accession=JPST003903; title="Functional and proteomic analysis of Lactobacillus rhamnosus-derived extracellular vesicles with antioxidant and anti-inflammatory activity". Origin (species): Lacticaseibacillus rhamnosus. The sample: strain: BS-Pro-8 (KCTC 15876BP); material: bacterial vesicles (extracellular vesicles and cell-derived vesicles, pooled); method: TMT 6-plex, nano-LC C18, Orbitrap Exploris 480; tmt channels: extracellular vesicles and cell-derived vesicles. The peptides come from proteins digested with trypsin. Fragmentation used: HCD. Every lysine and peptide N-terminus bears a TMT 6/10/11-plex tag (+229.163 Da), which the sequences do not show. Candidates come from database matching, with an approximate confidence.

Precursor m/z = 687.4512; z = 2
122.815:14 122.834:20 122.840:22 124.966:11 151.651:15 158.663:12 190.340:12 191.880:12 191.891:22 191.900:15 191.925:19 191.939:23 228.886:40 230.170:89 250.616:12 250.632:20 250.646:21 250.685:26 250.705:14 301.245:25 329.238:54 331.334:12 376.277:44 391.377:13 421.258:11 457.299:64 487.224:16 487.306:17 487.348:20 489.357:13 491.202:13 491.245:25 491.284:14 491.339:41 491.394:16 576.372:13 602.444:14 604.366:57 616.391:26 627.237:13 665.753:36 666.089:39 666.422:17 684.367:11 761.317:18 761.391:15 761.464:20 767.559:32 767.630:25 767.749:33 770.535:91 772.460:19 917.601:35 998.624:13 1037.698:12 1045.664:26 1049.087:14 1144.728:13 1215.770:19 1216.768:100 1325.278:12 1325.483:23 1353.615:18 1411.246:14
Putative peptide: VQFPALLK (secure)
PTMs: only the fixed ones
Formula: C61[13C]8H114N12[15N]2O14
Precursor mass error: +2.2 ppm
Share of listed intensity explained: 35%
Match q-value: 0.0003
Measured neutral mass: 1372.888 Da
Residues whose order the peaks leave open: P4-A5
Peak assignments: 376.277 y1, 489.357 y2, 602.444 y3, 770.535 y5, 917.601 y6, 1045.664 y7, 329.238 b1, 457.299 b2, 604.366 b3, 772.460 b5, 998.624 b7, 301.245 a1, 576.372 a3, 230.170 intact tag